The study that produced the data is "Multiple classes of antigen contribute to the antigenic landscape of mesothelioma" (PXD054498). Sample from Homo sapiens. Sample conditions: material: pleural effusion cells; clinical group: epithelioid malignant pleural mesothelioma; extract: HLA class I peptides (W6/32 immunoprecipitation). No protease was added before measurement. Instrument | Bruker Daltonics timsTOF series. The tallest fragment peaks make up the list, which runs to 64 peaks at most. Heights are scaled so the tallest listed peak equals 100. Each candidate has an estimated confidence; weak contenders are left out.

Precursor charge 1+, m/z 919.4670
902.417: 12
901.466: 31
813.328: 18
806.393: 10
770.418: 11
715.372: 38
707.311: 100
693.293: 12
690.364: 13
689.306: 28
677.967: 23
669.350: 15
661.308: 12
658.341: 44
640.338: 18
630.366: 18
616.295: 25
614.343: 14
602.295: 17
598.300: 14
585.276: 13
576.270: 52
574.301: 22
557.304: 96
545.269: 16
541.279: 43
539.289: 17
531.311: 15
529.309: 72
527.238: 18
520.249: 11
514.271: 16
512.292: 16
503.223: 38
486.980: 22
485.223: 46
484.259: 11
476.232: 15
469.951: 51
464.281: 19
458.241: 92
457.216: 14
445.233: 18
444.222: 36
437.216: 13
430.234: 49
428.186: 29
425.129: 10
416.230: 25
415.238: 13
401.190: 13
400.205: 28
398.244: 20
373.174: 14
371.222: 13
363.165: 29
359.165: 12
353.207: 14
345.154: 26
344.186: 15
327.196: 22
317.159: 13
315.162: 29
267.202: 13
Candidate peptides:
1. IVMGGVTGW (confidence 0.99)
Elemental formula: C42H66N10O11S | Calculated monoisotopic mass: 918.4633 Da | Error: -3.9 ppm | Intensity explained: 48% | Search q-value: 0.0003 | Protein match: FUN14 domain-containing protein 1 (FUNDC1, Q8IVP5) | Residues: 54-62 | Taxon: Homo sapiens | Precursor neutral mass: 918.460 Da | Residues whose order the peaks leave open: none
Explained peaks:
| m/z | ion |
|---|---|
| 315.16 | int(GGVT) |
| 344.19 | b3 |
| 345.15 | y3-H2O |
| 363.17 | y3 |
| 444.22 | y4-H2O |
| 445.23 | y4-H2O iso1 |
| 458.24 | b5 |
| 529.31 | a6 |
| 539.29 | b6-H2O |
| 557.30 | b6 |
| 576.27 | y6 |
| 630.37 | a7 |
| 640.34 | b7-H2O |
| 658.34 | b7 |
| 689.31 | y7-H2O |
| 707.31 | y7 |
| 715.37 | b8 |
| 806.39 | y8 |
| 901.47 | precursor-H2O |
| 902.42 | precursor-NH3 |